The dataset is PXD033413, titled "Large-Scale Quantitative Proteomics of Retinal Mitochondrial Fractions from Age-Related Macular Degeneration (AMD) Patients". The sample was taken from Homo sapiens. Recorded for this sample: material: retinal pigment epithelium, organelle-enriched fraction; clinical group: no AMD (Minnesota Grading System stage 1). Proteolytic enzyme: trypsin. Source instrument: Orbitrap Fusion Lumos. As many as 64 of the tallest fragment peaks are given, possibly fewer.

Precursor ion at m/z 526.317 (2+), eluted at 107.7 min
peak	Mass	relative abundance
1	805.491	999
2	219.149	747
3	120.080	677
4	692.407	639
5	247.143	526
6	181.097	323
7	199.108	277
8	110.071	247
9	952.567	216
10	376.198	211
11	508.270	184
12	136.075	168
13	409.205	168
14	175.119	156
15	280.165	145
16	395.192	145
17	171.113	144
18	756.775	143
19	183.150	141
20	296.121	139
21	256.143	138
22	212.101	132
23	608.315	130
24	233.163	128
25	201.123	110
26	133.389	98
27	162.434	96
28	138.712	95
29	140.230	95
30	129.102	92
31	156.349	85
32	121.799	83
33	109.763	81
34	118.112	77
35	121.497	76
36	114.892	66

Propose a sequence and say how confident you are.
VFLYQILR, firm, 99%

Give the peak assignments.
175.119 = y1 +R | 692.407 = y5 | 805.491 = y6 +L | 952.567 = y7 +F | 247.143 = b2 +VF | 219.149 = a2 | 120.080 = F immonium | 136.075 = Y immonium

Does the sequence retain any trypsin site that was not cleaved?
There are none.

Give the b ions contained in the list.
b2.